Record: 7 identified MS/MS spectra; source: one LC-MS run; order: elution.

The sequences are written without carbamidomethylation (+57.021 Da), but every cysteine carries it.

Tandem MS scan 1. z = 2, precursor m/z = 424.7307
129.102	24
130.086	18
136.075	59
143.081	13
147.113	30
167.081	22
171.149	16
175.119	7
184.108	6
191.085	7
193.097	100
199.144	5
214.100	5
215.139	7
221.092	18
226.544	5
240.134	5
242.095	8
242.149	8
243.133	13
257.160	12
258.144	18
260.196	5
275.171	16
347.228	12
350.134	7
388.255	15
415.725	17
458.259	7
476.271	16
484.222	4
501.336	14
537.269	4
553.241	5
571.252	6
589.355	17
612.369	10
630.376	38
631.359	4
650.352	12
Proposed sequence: QMIESLK - 0.99
Mods: none | Monoisotopic mass: 847.4473 Da | Precursor mass error: -0.6 ppm | Bonds covered: 5 of 6 | Source protein: Protein translocase subunit yajC (Ferpe_1761, H9UE71) | Measured neutral mass: 847.447 Da
Assigned peaks: y1-H2O at 129.102, y1-NH3 at 130.086, y1 at 147.113, b2-H2O at 242.095, y2 at 260.196, y3 at 347.228, prec-H2O++ at 415.725, y4-H2O at 458.259, y4 at 476.271, b4-H2O at 484.222, b5-H2O at 571.252, y5 at 589.355

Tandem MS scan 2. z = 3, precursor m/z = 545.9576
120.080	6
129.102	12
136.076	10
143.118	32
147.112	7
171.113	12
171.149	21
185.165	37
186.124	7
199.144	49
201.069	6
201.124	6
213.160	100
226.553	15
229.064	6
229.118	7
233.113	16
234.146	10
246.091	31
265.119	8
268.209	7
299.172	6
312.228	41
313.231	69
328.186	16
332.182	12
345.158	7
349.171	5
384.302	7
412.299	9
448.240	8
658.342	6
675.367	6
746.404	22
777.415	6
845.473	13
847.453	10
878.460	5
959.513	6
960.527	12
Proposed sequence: AVEYNVISKENELK - 0.90
Mods: none | Monoisotopic mass: 1634.8516 Da | Precursor mass error: -0.4 ppm | Bonds covered: 4 of 13 | Source protein: DNA polymerase I (polA, H9UAM5) | Measured neutral mass: 1634.851 Da
Assigned peaks: y1-H2O at 129.102, imm. Y at 136.076, a2 at 143.118, y1 at 147.112, b2 at 171.113, y7 at 847.453, y8 at 960.527
Further peaks fit a co-eluting peptide: MNVAQVVDSK (2+), giving y2 at 234.146, b2 at 246.091, b3 at 345.158, y3 at 349.171, y4 at 448.240, y6 at 675.367, y7 at 746.404, y8 at 845.473, y9 at 959.513

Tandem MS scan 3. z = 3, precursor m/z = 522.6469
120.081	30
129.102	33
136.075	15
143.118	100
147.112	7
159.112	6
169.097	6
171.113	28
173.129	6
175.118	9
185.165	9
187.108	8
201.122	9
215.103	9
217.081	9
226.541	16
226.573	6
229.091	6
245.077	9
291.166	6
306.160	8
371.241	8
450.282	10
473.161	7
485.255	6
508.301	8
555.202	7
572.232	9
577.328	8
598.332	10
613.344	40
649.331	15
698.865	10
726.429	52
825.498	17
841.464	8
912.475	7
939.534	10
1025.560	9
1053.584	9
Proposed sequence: VSIIKIEIEHISGK - 0.90
Mods: none | Monoisotopic mass: 1564.9188 Da | Precursor mass error: +0.0 ppm | Bonds covered: 6 of 13 | Source protein: Flavin-nucleotide-binding protein (Ferpe_1724, H9UE37) | Measured neutral mass: 1564.919 Da
Assigned peaks: y1-H2O at 129.102, y1 at 147.112, a2 at 159.112, b2-H2O at 169.097, b2 at 187.108, y3 at 291.166, y10++ at 577.328, y8 at 912.475, y9 at 1025.560

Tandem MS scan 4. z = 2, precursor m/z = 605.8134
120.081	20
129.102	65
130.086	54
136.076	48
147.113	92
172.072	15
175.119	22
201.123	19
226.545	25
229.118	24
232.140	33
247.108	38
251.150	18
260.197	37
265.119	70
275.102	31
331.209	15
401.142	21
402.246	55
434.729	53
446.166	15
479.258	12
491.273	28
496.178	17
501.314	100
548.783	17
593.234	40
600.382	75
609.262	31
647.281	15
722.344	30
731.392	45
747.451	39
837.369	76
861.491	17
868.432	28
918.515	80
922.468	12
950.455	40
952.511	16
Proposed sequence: EYGNFVVAVGR - 0.99
Mods: none | Monoisotopic mass: 1209.6142 Da | Precursor mass error: -1.6 ppm | Bonds covered: 9 of 10 | Source protein: Transketolase (Ferpe_1960, H9UER5) | Measured neutral mass: 1209.612 Da
Assigned peaks: imm. F at 120.081, imm. Y at 136.076, internal-GN at 172.072, y1 at 175.119, y2 at 232.140, a2 at 265.119, b2-H2O at 275.102, y3 at 331.209, y4 at 402.246, b4-H2O at 446.166, y5 at 501.314, b5-H2O at 593.234, y6 at 600.382, y7 at 747.451, y8 at 861.491, y9 at 918.515

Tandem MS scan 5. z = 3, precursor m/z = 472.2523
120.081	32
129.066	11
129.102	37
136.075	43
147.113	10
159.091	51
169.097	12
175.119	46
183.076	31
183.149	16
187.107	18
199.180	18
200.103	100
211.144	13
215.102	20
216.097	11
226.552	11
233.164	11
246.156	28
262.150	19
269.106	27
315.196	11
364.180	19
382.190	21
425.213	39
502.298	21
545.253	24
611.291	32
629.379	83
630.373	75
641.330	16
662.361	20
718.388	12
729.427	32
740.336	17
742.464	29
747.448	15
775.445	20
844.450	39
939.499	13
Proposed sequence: TNFIANISHELR - 0.90
Mods: none | Monoisotopic mass: 1413.7365 Da | Precursor mass error: -1.0 ppm | Bonds covered: 4 of 11 | Source protein: histidine kinase (Ferpe_0203, H9UA11) | Measured neutral mass: 1413.735 Da
Assigned peaks: imm. F at 120.081, y1 at 175.119, b2 at 216.097, y5 at 641.330, y8 at 939.499

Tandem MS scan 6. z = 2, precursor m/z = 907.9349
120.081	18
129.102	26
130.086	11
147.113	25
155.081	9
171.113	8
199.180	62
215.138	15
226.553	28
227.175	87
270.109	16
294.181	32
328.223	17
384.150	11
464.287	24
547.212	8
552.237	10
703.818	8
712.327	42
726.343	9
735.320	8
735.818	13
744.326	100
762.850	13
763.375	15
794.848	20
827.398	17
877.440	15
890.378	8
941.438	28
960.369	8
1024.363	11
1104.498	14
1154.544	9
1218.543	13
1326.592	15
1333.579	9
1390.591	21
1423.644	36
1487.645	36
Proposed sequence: ILTPGDNYNTM(+15.99)DGLFK - 0.99
Mods: oxidation on M11 | Monoisotopic mass: 1813.8557 Da | Precursor mass error: -0.2 ppm | Bonds covered: 12 of 15 | Source protein: Maltose-binding periplasmic protein (Ferpe_0984, H9UC51) | Measured neutral mass: 1813.855 Da
Assigned peaks: imm. F at 120.081, y1-H2O at 129.102, y1-NH3 at 130.086, y1 at 147.113, internal-PG at 155.081, internal-GL at 171.113, a2 at 199.180, internal-LT at 215.138, b2 at 227.175, internal-PGD at 270.109, y2 at 294.181, b3 at 328.223, internal-PGDN at 384.150, y4 at 464.287, internal-PGDNY at 547.212, y13-CH4SO++ at 712.327, y6 at 726.343, y13-H2O++ at 735.320, y13-NH3++ at 735.818, y13++ at 744.326, y14-CH4SO++ at 762.850, y14++ at 794.848, y7 at 827.398, y8-CH4SO at 877.440, y8 at 941.438, y9 at 1104.498, y10-CH4SO at 1154.544, y10 at 1218.543, y12-CH4SO at 1326.592, y11 at 1333.579, y12 at 1390.591, y13-CH4SO at 1423.644, y13 at 1487.645

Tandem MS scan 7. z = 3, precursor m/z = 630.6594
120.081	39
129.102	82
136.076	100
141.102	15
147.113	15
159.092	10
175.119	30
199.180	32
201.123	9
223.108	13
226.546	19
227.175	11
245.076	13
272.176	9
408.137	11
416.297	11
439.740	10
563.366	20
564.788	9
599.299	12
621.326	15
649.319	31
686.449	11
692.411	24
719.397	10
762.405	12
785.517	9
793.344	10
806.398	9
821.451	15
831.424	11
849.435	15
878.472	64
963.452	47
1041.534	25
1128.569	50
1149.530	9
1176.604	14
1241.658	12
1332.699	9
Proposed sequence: KYDEIISYGEEFLKR - 0.99
Mods: none | Monoisotopic mass: 1888.9571 Da | Precursor mass error: -0.4 ppm | Bonds covered: 9 of 14 | Source protein: Glycosyl transferase (Ferpe_1851, H9UEF8) | Measured neutral mass: 1888.956 Da
Assigned peaks: imm. F at 120.081, imm. Y at 136.076, y1 at 175.119, internal-II-CO at 199.180, internal-IS at 201.123, internal-II at 227.175, internal-DE at 245.076, internal-YDE at 408.137, y3 at 416.297, y7++ at 439.740, y4 at 563.366, y9++ at 564.788, y10++ at 621.326, b5 at 649.319, y5 at 692.411, b6 at 762.405, y6 at 821.451, b7-H2O at 831.424, b7 at 849.435, y7 at 878.472, y8 at 1041.534, y9 at 1128.569, y10 at 1241.658

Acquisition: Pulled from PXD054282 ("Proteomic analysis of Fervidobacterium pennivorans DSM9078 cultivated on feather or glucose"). Sample origin: Fervidobacterium pennivorans DSM 9078. Recorded for this sample: strain: DSM 9078; genome: CP003260. The sample was digested using trypsin. Measurements were performed with Orbitrap Exploris 480 as the instrument.